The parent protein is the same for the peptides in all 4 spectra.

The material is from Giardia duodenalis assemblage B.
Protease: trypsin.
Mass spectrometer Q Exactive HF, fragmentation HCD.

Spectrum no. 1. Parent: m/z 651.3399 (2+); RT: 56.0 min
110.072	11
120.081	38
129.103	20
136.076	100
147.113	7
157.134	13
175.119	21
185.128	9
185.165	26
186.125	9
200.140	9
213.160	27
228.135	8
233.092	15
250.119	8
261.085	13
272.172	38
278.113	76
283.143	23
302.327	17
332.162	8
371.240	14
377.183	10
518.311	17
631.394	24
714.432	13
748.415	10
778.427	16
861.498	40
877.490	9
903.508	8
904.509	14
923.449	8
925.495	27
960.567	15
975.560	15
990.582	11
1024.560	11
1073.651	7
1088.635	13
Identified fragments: 175.119: y1 +R | 272.172: y2 +P | 371.240: y3 +V | 518.311: y4 +F | 631.394: y5 +L | 778.427: y6 +M(+15.99) | 925.495: y7 +F | 1024.560: y8 +V | 278.113: b2 +YN | 377.183: b3 +V | 714.432: y6-CH4SO | 861.498: y7-CH4SO | 960.567: y8-CH4SO | 261.085: b2-NH3 | 250.119: a2 | 120.081: imm F | 136.076: imm Y
Leading candidate: YNVFM(+15.99)LFVPR
Estimated confidence: 99%
Next best: -

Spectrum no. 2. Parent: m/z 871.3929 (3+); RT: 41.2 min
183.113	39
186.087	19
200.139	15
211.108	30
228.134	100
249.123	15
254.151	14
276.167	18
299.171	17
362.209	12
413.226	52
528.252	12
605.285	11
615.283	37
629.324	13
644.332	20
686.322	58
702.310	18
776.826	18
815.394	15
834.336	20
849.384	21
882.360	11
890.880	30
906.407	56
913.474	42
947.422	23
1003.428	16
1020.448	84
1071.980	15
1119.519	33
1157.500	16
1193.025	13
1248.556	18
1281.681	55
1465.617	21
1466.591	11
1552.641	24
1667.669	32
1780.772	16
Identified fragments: 276.167: y2 +TR | 413.226: y3 +H | 528.252: y4 +D | 615.283: y5 +S | 686.322: y6 +A | 849.384: y7 +Y | 906.407: y8 +G | 1020.448: y9 +N | 1119.519: y10 +V | 1248.556: y11 +E | 1465.617: y13 +GC(+57.02) | 1552.641: y14 +S | 776.826: y14++ | 1667.669: y15 +D | 834.336: y15++ | 890.880: y16++ +L | 947.422: y17++ +L | 1157.500: y21++ | 1193.025: y22++ +A | 228.134: b2 +LN | 299.171: b3 +A | 1003.428: y9-NH3 | 882.360: y16-NH3++ | 211.108: b2-NH3 | 702.310: b7-NH3 | 815.394: b8-NH3 | 200.139: a2 | 186.087: NA internal | 249.123: TF internal | 362.209: TFL internal
Leading candidate: LNAGDTFLLDSGC(+57.02)EVNGYASDHTR
Estimated confidence: 99%
Next best: -

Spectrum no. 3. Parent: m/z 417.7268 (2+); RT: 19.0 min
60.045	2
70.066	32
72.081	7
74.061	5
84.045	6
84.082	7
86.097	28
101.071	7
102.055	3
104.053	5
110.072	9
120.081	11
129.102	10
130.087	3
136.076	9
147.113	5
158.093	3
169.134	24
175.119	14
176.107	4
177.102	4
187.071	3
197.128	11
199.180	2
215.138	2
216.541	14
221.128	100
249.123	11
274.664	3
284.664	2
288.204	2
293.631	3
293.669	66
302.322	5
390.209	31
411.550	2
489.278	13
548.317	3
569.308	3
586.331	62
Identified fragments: 175.119: y1 +R | 390.209: y3 +SQ | 489.278: y4 +V | 586.331: y5 +P | 293.669: y5++ | 249.123: b2 +TF | 158.093: y1-NH3 | 569.308: y5-NH3 | 284.664: y5-H2O++ | 74.061: a1 | 221.128: a2 | 169.134: PV-CO internal | 197.128: PV internal | 60.045: imm S | 70.066: imm P | 72.081: imm V | 84.045: imm Q-NH3 | 101.071: imm Q | 120.081: imm F
Leading candidate: TFPVSQR
Estimated confidence: 99%
Next best: -

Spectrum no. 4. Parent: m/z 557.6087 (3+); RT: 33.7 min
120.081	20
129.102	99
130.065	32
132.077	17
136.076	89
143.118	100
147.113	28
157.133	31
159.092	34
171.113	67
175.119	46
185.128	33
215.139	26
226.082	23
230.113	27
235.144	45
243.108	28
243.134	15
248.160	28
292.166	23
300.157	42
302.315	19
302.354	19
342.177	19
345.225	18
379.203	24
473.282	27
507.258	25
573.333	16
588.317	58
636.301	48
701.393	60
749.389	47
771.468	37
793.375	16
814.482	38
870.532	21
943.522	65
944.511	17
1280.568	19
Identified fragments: 147.113: y1 +K | 248.160: y2 +T | 379.203: y3 +M | 507.258: y4 +Q | 636.301: y5 +E | 749.389: y6 +I | 1280.568: y10 | 793.375: b6 | 129.102: y1-H2O | 235.144: a2 | 136.076: imm Y | 159.092: imm W
Leading candidate: VYKTDWEIEQMTK
Estimated confidence: 99%
Next best: -
Looks chimeric with: AVELLDQAVR, charge 2, m/z 557.32; its peaks: 171.113: b2 | 175.119: y1 | 300.157: b3 | 345.225: y3 | 473.282: y4 | 701.393: y6 | 814.482: y7 | 943.522: y8

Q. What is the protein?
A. Xaa-Pro dipeptidase (QR46_0321, A0A132NZV2).

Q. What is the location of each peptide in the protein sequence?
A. YNVFMLFVPR (63-72), VYKTDWEIEQMTK (147-159), LNAGDTFLLDSGCEVNGYASDHTR (224-247), TFPVSQR (248-254).

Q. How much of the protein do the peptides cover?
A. 54 of the 444 residues, or 12%.